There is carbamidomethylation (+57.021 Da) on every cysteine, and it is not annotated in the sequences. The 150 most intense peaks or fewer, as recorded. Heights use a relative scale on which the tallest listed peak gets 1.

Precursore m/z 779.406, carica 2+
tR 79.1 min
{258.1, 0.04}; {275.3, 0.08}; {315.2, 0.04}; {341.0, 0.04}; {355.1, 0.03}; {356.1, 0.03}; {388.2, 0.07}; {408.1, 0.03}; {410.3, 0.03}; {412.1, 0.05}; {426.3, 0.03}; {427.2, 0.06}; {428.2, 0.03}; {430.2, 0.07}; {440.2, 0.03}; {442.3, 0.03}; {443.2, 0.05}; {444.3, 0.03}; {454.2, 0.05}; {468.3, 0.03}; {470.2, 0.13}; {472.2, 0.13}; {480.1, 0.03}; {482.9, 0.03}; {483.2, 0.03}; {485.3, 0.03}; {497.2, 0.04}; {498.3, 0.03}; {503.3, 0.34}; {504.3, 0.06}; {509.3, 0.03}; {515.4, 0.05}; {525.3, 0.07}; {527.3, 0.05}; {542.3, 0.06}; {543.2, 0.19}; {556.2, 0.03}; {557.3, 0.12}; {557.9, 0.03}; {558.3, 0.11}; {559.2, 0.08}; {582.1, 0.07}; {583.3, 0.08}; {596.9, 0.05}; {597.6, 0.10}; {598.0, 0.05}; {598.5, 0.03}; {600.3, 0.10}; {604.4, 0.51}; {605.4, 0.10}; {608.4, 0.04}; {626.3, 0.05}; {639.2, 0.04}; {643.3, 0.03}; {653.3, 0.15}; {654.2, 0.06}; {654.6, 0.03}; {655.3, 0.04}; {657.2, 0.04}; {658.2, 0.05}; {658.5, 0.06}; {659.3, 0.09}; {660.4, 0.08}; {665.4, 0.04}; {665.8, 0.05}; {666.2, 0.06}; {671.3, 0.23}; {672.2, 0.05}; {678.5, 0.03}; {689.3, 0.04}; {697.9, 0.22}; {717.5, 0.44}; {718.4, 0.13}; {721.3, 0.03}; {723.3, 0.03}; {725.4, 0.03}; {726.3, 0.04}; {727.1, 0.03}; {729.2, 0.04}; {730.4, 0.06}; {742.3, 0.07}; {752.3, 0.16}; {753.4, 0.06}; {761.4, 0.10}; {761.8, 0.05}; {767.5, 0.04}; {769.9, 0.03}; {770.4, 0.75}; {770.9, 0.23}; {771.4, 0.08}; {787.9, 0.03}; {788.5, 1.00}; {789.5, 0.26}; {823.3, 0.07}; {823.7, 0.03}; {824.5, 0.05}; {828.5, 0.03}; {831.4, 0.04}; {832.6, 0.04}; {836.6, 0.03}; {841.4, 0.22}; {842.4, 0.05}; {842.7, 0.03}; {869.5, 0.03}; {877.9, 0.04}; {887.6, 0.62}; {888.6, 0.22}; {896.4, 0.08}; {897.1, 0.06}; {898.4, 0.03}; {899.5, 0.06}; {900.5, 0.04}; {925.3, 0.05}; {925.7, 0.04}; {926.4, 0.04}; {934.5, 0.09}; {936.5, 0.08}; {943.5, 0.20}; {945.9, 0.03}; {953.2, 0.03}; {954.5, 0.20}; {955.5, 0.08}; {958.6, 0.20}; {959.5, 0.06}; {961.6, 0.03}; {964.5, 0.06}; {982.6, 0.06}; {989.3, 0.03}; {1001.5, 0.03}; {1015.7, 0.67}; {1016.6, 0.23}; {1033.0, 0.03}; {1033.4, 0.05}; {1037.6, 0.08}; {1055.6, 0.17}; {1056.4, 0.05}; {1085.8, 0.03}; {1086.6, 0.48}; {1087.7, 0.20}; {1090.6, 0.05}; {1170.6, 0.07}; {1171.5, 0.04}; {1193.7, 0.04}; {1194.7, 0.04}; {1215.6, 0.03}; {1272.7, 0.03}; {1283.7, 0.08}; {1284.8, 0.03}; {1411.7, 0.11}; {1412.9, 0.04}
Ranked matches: {"LDGGEAGAVALTDIQK": "99%"}
Formula: C66H112N18O25
Monoisotopic mass: 1556.8046 Da
Matched intensity: 59%
Cleavages seen: 13 of 15
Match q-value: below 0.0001
Species: Prymnesium parvum
Neutral mass: 1556.797 Da
Explained peaks: [(275.3, "y2"), (315.2, "a4"), (388.2, "y3"), (454.2, "b5-H2O"), (472.2, "b5"), (485.3, "y4-H2O"), (503.3, "y4"), (504.3, "y4 isotope"), (525.3, "b6-H2O"), (543.2, "b6"), (583.3, "b7-NH3"), (600.3, "b7"), (604.4, "y5"), (605.4, "y5 isotope"), (653.3, "b8-H2O"), (654.2, "b8-H2O isotope"), (671.3, "b8"), (672.2, "b8 isotope"), (717.5, "y6"), (718.4, "y6 isotope"), (752.3, "b9-H2O"), (753.4, "b9-H2O isotope"), (788.5, "y7"), (789.5, "y7 isotope"), (841.4, "b10"), (842.4, "b10 isotope"), (869.5, "y8-H2O"), (887.6, "y8"), (888.6, "y8 isotope"), (936.5, "b11-H2O"), (954.5, "b11"), (955.5, "b11 isotope"), (958.6, "y9"), (959.5, "y9 isotope"), (1015.7, "y10"), (1016.6, "y10 isotope"), (1037.6, "b12-H2O"), (1055.6, "b12"), (1086.6, "y11"), (1087.7, "y11 isotope"), (1170.6, "b13"), (1171.5, "b13 isotope"), (1215.6, "y12"), (1272.7, "y13"), (1283.7, "b14"), (1284.8, "b14 isotope"), (1411.7, "b15"), (1412.9, "b15 isotope")]

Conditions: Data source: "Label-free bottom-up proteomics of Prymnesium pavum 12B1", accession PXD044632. Origin (species): Prymnesium parvum. The sample: strain: 12B1; material: lyophilized cell pellet; extract: tryptic peptides (urea/SDS lysate). The digest was prepared with trypsin. The measurements used Orbitrap Fusion as the mass spectrometer and CID for fragmentation. MS2 resolution: low (0.5 m/z tolerance).